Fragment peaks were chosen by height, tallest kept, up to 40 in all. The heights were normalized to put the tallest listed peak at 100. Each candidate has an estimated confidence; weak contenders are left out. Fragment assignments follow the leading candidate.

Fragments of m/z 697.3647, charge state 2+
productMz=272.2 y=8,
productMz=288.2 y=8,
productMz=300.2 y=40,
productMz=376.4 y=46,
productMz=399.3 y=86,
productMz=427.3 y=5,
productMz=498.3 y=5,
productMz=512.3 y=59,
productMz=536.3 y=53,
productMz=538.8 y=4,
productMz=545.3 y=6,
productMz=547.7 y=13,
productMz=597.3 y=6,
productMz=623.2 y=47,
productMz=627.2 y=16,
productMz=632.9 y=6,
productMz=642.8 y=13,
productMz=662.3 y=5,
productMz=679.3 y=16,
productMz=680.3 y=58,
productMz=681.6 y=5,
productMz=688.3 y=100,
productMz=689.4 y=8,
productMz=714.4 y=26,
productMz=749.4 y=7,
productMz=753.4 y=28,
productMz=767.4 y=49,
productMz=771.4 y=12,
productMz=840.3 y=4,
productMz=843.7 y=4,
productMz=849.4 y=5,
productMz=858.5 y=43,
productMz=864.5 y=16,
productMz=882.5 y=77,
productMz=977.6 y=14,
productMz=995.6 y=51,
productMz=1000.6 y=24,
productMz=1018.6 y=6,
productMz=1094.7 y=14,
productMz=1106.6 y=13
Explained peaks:
688.3 prec-H2O++
399.3 b4
882.5 y6
512.3 b5
680.3 y4
536.3 y2
995.6 y7
767.4 y5
623.2 y3
376.4 y1
858.5 b9
300.2 b3
753.4 b8-H2O
714.4 b7
1000.6 b10-H2O
864.5 y6-H2O
627.2 b6
977.6 y7-H2O
1094.7 y8
547.7 y8++
771.4 b8
272.2 a3
749.4 y5-H2O
1018.6 b10
597.3 y9++
632.9 y10++
662.3 y4-H2O
498.3 y7++
840.3 b9-H2O
538.8 y8-H2O++
First choice: [Acetyl]-SAVVIDSGSC[Carbamidomethyl]K[TMT6plex]
Confidence: confident
Other contenders: -
Monoisotopic mass: 1392.7122 Da
Precursor error: +1.9 ppm
Explained intensity: 92%
Bonds covered: 10 of 10
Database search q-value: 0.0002
Source protein: Actin (PAPYR_2869, A0ABQ8UP96)
Observed mass: 1392.715 Da
Stretches of unproven order: none

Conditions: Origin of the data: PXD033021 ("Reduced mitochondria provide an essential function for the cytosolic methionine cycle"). The sample under study is from Paratrimastix pyriformis. Differential centrifugation fractions (9 pellets plus cytosol); SP3 trypsin digestion; TMT10plex labelling; pooled and high-pH reversed-phase fractionated into 8 fractions; nanoLC on 50 cm EASY-Spray column, Orbitrap Fusion SPS-MS3. The sample: material: cells; tmt channels: differential centrifugation subcellular fractions (LOPIT). Protein cleavage by trypsin. The measurements used Orbitrap Fusion as the mass spectrometer and CID for fragmentation. MS2 resolution: low (0.5 m/z tolerance).